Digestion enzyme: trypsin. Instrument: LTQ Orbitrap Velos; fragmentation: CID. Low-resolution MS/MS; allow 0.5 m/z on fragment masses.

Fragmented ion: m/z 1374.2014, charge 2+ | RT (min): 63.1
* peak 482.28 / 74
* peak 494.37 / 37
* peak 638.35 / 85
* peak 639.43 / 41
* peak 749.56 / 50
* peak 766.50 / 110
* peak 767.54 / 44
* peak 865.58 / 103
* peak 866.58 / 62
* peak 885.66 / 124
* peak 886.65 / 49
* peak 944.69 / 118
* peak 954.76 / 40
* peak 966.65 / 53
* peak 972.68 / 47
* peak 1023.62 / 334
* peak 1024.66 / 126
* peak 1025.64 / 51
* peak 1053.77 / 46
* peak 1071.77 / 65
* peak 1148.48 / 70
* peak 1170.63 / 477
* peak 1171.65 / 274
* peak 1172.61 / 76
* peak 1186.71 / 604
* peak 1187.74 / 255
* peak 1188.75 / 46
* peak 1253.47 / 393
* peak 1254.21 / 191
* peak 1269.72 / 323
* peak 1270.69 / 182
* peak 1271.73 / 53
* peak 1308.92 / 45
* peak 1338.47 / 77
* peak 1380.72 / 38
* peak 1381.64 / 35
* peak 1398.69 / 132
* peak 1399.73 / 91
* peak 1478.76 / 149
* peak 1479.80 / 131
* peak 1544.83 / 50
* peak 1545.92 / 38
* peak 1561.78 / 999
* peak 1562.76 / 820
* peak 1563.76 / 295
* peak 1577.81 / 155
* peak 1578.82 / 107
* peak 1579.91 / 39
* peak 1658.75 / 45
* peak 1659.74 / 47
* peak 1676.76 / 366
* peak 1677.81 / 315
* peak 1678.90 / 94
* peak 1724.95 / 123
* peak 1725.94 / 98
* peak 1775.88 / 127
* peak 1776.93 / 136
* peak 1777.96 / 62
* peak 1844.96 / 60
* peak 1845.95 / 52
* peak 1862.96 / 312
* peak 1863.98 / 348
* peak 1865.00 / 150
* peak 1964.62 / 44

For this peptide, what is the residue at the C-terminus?
Arginine, R.

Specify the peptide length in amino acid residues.
Number of residues: 21.

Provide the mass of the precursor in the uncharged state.
2746.388 Da, the result of (m/z minus 1.00728) times 2.

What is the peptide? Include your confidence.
{"(+42.01)-AEPLK(+304.21)SVDYEVFGTVQGVC(+57.02)FR": "99%"}

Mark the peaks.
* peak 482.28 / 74 y3
* peak 494.37 / 37 ?
* peak 638.35 / 85 y5
* peak 639.43 / 41 y5 iso1
* peak 749.56 / 50 ?
* peak 766.50 / 110 y6
* peak 767.54 / 44 y6 iso1
* peak 865.58 / 103 y7
* peak 866.58 / 62 y7 iso1
* peak 885.66 / 124 b5
* peak 886.65 / 49 b5 iso1
* peak 944.69 / 118 a6
* peak 954.76 / 40 ?
* peak 966.65 / 53 y8
* peak 972.68 / 47 b6
* peak 1023.62 / 334 y9
* peak 1024.66 / 126 y9 iso1
* peak 1025.64 / 51 ?
* peak 1053.77 / 46 b7-H2O
* peak 1071.77 / 65 b7
* peak 1148.48 / 70 ?
* peak 1170.63 / 477 y10
* peak 1171.65 / 274 y10 iso1
* peak 1172.61 / 76 ?
* peak 1186.71 / 604 b8
* peak 1187.74 / 255 b8 iso1
* peak 1188.75 / 46 ?
* peak 1253.47 / 393 y19^2
* peak 1254.21 / 191 ?
* peak 1269.72 / 323 y11
* peak 1270.69 / 182 y11 iso1
* peak 1271.73 / 53 ?
* peak 1308.92 / 45 ?
* peak 1338.47 / 77 ?
* peak 1380.72 / 38 y12-H2O
* peak 1381.64 / 35 ?
* peak 1398.69 / 132 y12
* peak 1399.73 / 91 y12 iso1
* peak 1478.76 / 149 b10
* peak 1479.80 / 131 b10 iso1
* peak 1544.83 / 50 y13-NH3
* peak 1545.92 / 38 y13-NH3 iso1
* peak 1561.78 / 999 y13
* peak 1562.76 / 820 y13 iso1
* peak 1563.76 / 295 ?
* peak 1577.81 / 155 b11
* peak 1578.82 / 107 b11 iso1
* peak 1579.91 / 39 ?
* peak 1658.75 / 45 y14-H2O
* peak 1659.74 / 47 ?
* peak 1676.76 / 366 y14
* peak 1677.81 / 315 y14 iso1
* peak 1678.90 / 94 ?
* peak 1724.95 / 123 b12
* peak 1725.94 / 98 b12 iso1
* peak 1775.88 / 127 y15
* peak 1776.93 / 136 y15 iso1
* peak 1777.96 / 62 ?
* peak 1844.96 / 60 y16-H2O
* peak 1845.95 / 52 ?
* peak 1862.96 / 312 y16
* peak 1863.98 / 348 y16 iso1
* peak 1865.00 / 150 ?
* peak 1964.62 / 44 ?

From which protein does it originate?
Acylphosphatase-2 (Acyp2, P35745, Rattus norvegicus), residues 2 to 22.

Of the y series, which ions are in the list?
y3, y5, y6, y7, y8, y9, y10, y11, y12, y13, y14, y15, y16 and y19.

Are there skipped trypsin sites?
1, namely after K5.